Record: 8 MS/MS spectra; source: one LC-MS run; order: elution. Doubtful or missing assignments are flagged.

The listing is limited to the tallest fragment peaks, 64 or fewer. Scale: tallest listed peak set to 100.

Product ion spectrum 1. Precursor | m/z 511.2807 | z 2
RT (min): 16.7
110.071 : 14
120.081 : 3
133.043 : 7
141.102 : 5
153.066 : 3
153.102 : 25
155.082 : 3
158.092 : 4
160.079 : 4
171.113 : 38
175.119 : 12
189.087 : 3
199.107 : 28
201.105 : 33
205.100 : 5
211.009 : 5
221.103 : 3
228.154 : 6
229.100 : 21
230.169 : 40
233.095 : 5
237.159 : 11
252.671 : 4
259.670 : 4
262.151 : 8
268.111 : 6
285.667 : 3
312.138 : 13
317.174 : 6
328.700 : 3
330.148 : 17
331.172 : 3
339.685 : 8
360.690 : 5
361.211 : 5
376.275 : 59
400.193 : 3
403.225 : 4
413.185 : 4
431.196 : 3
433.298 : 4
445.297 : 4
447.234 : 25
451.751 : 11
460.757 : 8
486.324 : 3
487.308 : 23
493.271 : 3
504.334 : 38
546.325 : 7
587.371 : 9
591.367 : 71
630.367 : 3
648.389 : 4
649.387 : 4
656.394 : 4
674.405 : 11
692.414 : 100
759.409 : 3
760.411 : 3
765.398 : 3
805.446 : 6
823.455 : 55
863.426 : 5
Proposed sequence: TPMTSQK(+229.16), probability 0.99
Organism: Mus musculus; Observed mass: 1020.547 Da
Peak identities:
  171.113 a2
  189.087 int. TS
  199.107 b2
  201.105 int. PM-CO
  205.100 int. MT-CO
  229.100 int. PM
  230.169 intact tag
  233.095 int. MT
  312.138 b3-H2O
  330.148 b3
  376.275 y1
  403.225 y5-H2O 2+
  413.185 b4-H2O
  431.196 b4
  451.751 y6-H2O 2+
  460.757 y6 2+
  486.324 y2-H2O
  487.308 y2-NH3
  504.334 y2
  591.367 y3
  674.405 y4-H2O
  692.414 y4
  805.446 y5-H2O
  823.455 y5

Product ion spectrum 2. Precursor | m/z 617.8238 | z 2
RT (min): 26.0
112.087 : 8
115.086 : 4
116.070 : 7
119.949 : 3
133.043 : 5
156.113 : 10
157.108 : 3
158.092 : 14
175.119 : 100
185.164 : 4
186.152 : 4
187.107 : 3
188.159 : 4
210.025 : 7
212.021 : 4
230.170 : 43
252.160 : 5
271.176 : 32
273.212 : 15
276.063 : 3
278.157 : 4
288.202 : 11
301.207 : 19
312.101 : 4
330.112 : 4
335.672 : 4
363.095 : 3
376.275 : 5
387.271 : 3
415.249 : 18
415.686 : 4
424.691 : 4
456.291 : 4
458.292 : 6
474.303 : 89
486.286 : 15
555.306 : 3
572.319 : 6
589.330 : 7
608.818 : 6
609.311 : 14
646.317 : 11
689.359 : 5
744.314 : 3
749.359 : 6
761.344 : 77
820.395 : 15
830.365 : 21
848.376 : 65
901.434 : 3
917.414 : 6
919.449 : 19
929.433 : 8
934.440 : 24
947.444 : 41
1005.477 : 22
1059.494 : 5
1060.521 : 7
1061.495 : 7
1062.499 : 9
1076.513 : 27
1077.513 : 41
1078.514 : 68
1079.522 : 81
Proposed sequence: (+229.16)-ANAC(+57.02)N(+0.98)SVIR, probability 0.99
Organism: Mus musculus; Observed mass: 1233.633 Da
Peak identities:
  112.087 imm. R-NH3
  133.043 imm. C(cam)
  157.108 y1-H2O
  158.092 y1-NH3
  175.119 y1
  187.107 int. SV
  230.170 intact tag
  271.176 y2-NH3
  273.212 a1
  276.063 int. C(+57.02)N(+0.98)
  288.202 y2
  301.207 b1
  363.095 int. C(+57.02)N(+0.98)S
  387.271 y3
  415.249 b2
  456.291 y4-H2O
  458.292 a3
  474.303 y4
  486.286 b3
  589.330 y5
  608.818 precursor-H2O 2+
  609.311 precursor-NH3 2+
  646.317 b4
  744.314 b5-NH3
  749.359 y6
  761.344 b5
  820.395 y7
  830.365 b6-H2O
  848.376 b6
  917.414 y8-NH3
  919.449 a7
  929.433 b7-H2O
  934.440 y8
  947.444 b7
  1060.521 b8

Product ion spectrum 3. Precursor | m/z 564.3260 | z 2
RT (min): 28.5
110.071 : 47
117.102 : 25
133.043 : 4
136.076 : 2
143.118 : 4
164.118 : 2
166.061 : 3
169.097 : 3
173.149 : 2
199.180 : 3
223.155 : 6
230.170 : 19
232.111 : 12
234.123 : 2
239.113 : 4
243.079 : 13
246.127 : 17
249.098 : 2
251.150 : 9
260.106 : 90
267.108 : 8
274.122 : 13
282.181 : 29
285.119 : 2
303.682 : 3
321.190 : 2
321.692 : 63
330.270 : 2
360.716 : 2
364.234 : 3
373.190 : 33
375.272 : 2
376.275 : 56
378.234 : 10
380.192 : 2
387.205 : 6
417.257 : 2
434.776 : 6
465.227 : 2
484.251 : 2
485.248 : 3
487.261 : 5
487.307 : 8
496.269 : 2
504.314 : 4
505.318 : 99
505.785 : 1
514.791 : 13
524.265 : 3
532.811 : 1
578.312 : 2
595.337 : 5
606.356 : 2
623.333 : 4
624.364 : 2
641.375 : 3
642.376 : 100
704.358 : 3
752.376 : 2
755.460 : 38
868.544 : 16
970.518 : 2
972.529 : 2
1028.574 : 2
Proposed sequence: VC(+57.02)LLHEK(+229.16), probability 0.99
Organism: Mus musculus; Observed mass: 1126.637 Da
Peak identities:
  110.071 imm. H
  133.043 imm. C(cam)
  223.155 int. LH-CO
  230.170 intact tag
  232.111 a2
  239.113 int. HE-CO
  246.127 int. C(+57.02)L-CO
  249.098 int. HE-H2O
  251.150 int. LH
  260.106 b2
  267.108 int. HE
  274.122 int. C(+57.02)L
  364.234 int. LLH
  373.190 b3
  376.275 y1
  378.234 y4 2+
  380.192 int. LHE
  387.205 int. C(+57.02)LL
  434.776 y5 2+
  487.307 y2-H2O
  505.318 y2
  505.785 y6-H2O 2+
  514.791 y6 2+
  524.265 int. C(+57.02)LLH
  595.337 a5
  623.333 b5
  624.364 y3-H2O
  642.376 y3
  752.376 b6
  755.460 y4
  868.544 y5
  1028.574 y6

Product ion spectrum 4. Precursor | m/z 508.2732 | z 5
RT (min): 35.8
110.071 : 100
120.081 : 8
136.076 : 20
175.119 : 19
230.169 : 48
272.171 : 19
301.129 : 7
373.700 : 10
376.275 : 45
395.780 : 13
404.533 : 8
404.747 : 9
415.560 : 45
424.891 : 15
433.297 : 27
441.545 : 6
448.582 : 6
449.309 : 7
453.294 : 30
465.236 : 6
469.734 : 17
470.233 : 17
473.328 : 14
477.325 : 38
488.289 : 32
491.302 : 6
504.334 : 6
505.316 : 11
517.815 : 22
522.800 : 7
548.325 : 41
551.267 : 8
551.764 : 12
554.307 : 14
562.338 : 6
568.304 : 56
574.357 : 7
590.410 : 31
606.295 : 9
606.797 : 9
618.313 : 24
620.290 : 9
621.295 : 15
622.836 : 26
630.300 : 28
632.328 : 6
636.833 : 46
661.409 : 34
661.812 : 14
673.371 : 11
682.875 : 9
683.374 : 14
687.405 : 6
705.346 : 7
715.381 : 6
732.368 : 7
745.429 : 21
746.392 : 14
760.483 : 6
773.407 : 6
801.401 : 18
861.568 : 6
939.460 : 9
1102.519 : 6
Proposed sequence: RGQTC(+57.02)VVHYTGMLEDGK(+229.16)K(+229.16), probability 0.98
Organism: Mus musculus; Observed mass: 2536.330 Da
Peak identities:
  110.071 imm. H
  136.076 imm. Y
  230.169 intact tag
  376.275 y1
  395.780 y3 2+
  453.294 y4 2+
  469.734 b8 2+
  470.233 b8 2+ isotope
  517.815 y5 2+
  551.267 b9 2+
  574.357 y6 2+
  621.295 b11-H2O 2+
  630.300 b11 2+
  773.407 a7
  801.401 b7

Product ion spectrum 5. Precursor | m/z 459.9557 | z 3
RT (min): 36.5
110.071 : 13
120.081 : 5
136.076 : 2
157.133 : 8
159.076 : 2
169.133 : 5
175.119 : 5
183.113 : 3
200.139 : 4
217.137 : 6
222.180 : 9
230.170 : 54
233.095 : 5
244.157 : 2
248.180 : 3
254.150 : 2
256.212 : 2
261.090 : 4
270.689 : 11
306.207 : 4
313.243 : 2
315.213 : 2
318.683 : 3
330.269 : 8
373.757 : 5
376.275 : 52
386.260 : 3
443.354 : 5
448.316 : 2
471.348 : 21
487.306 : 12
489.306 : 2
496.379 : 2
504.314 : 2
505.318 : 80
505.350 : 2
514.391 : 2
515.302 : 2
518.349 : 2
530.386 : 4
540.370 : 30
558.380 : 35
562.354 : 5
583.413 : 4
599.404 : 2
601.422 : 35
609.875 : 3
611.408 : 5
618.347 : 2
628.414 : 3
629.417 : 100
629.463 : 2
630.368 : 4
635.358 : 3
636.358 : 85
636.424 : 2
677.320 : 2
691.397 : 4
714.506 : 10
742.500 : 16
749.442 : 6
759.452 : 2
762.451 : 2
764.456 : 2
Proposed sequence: K(+229.16)LSAIMEK(+229.16), probability 0.90
Organism: Mus musculus; Observed mass: 1376.845 Da
Peak identities:
  159.076 int. SA
  230.170 intact tag
  233.095 int. ME-CO
  244.157 y2-H2O 2+
  261.090 int. ME
  270.689 b3-H2O 2+
  306.207 b4-H2O 2+
  315.213 b4 2+
  318.683 y3 2+
  330.269 a1
  376.275 y1
  443.354 a2
  471.348 b2
  487.306 y2-H2O
  505.318 y2
  530.386 a3
  540.370 b3-H2O
  558.380 b3
  601.422 a4
  611.408 b4-H2O
  618.347 y3-H2O
  629.417 b4
  636.358 y3
  714.506 a5
  742.500 b5
  749.442 y4

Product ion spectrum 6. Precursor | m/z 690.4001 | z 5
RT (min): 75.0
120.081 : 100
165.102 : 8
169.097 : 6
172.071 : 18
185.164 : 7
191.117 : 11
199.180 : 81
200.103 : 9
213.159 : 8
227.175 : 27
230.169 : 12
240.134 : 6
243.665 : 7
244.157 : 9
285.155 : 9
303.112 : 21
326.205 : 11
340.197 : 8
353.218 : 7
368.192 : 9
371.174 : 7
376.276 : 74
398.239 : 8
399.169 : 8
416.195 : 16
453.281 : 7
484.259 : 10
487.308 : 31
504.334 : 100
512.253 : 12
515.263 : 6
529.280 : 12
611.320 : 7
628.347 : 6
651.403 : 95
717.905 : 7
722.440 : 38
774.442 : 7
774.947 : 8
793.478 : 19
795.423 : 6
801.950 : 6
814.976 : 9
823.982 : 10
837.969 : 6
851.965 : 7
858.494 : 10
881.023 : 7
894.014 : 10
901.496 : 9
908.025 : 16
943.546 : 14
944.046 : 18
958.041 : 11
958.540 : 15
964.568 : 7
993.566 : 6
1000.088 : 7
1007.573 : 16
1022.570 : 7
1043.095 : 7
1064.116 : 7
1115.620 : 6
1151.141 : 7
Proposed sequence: LLGNMIVIVLGHHLGK(+229.16)DFTPAAQAAFQK(+229.16), probability 0.90
Observed mass: 3446.964 Da
Peak identities:
  120.081 imm. F
  169.097 int. PA
  172.071 int. GN
  185.164 int. IV-CO
  199.180 a2
  200.103 int. AQ
  213.159 int. IV
  227.175 b2
  230.169 intact tag
  240.134 int. PAA
  244.157 y2-NH3 2+
  285.155 int. LGN
  303.112 int. GNM
  326.205 y3 2+
  368.192 int. PAAQ
  376.276 y1
  398.239 b4
  416.195 int. LGNM
  487.308 y2-NH3
  504.334 y2
  512.253 b5-NH3
  529.280 b5
  651.403 y3
  722.440 y4
  793.478 y5

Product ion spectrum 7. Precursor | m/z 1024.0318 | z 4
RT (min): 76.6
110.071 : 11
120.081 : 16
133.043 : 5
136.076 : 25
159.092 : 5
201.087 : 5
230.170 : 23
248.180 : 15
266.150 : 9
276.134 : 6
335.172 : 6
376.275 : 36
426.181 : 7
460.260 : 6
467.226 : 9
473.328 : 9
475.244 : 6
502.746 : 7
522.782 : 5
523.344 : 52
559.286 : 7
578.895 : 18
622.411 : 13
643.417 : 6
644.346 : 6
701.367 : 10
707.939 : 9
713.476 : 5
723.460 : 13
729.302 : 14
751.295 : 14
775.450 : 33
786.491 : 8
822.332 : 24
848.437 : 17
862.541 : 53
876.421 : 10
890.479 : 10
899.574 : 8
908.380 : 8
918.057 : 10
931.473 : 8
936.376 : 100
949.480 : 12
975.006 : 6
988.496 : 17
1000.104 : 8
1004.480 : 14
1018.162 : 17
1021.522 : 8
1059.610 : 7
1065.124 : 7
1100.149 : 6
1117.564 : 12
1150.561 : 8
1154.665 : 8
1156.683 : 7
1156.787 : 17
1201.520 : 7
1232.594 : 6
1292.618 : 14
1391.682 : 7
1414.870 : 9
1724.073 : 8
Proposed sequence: no reliable match
Observed mass: 4092.098 Da

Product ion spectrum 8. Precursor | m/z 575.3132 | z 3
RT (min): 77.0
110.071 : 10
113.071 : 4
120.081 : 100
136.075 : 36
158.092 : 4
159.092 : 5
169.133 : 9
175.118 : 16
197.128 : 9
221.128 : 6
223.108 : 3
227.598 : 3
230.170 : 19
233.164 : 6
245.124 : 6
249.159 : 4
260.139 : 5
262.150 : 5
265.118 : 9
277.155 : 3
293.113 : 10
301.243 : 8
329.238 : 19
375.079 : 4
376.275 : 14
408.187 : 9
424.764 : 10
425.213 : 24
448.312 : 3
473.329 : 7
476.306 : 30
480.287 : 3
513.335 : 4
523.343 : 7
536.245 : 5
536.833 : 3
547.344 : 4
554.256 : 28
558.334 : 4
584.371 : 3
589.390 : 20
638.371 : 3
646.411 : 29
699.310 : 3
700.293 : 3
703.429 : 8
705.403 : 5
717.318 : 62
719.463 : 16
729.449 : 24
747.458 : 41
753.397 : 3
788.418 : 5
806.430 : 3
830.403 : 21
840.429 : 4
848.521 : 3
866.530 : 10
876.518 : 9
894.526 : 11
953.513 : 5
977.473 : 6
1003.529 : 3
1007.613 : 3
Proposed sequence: (+229.16)-VFLGTFLYEYSR, probability 0.99
Organism: Mus musculus; Observed mass: 1722.918 Da
Peak identities:
  120.081 imm. F
  136.075 imm. Y
  158.092 y1-NH3
  175.118 y1
  230.170 intact tag
  245.124 y2-NH3
  249.159 int. LY-CO
  262.150 y2
  265.118 int. YE-CO
  277.155 int. LY
  293.113 int. YE
  301.243 a1
  329.238 b1
  408.187 y3-NH3
  425.213 y3
  448.312 a2
  476.306 b2
  536.245 y4-H2O
  554.256 y4
  589.390 b3
  646.411 b4
  699.310 y5-H2O
  700.293 y5-NH3
  717.318 y5
  719.463 a5
  729.449 b5-H2O
  747.458 b5
  830.403 y6
  866.530 a6
  876.518 b6-H2O
  894.526 b6
  977.473 y7
  1007.613 b7

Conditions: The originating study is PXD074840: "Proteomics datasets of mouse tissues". Sampled organism(s): Mus musculus. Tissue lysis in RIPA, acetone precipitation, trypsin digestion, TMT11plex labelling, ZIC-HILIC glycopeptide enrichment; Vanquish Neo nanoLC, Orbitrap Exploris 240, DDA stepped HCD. The sample: strain: C57BL/6N; sex: male and female mixed in TMT set. Cleaved with trypsin. Instrument: Orbitrap Exploris 240; fragmentation: HCD.